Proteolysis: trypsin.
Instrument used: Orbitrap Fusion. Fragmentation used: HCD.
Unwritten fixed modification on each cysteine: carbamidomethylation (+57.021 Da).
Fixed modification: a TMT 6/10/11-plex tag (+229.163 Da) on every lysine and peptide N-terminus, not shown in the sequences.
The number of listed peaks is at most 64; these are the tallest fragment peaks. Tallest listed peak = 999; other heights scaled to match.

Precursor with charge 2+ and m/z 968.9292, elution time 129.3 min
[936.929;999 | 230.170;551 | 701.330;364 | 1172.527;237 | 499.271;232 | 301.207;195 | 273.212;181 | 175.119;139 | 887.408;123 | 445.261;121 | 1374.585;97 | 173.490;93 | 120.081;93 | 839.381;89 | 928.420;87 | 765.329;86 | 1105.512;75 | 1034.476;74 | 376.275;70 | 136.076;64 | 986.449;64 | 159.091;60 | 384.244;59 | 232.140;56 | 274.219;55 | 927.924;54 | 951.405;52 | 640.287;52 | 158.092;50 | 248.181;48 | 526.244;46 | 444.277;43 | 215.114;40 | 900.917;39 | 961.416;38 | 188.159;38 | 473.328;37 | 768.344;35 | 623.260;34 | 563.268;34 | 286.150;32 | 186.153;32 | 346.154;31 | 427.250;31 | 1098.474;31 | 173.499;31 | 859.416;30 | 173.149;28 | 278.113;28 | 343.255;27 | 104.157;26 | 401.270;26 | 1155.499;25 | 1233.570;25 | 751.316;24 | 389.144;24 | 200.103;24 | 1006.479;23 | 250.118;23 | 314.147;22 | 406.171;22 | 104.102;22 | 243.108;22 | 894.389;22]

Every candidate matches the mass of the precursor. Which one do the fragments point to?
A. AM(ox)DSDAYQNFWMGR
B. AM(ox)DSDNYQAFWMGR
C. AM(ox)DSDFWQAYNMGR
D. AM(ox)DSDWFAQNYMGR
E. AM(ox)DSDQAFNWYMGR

Result: D, AM(ox)DSDWFAQNYMGR. A count of matched b and y ions gives 7 for A, 7 for B, 10 for C, 14 for D and 8 for E.

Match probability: 99%
Labelled peaks: 175.119 [y1]; 232.140 [y2]; 526.244 [y4]; 640.287 [y5]; 768.344 [y6]; 839.381 [y7]; 986.449 [y8]; 1172.527 [y9]; 1374.585 [y11]; 301.207 [b1]; 563.268 [b3]; 765.329 [b5]; 951.405 [b6]; 1098.474 [b7]; 158.092 [y1-17]; 215.114 [y2-17]; 346.154 [y3-17]; 623.260 [y5-17]; 751.316 [y6-17]; 1155.499 [y9-17]; 384.244 [b2-64]; 499.271 [b3-64]; 701.330 [b5-64]; 887.408 [b6-64]; 1034.476 [b7-64]; 1105.512 [b8-64]; 1233.570 [b9-64]; 273.212 [a1]; 936.929 [precursor-64^2]; 314.147 [internal-AQN]; 389.144 [internal-SDW]; 406.171 [internal-QNY]; 120.081 [Imm-F]; 136.076 [Imm-Y]; 159.091 [Imm-W]; 230.170 [intact tag]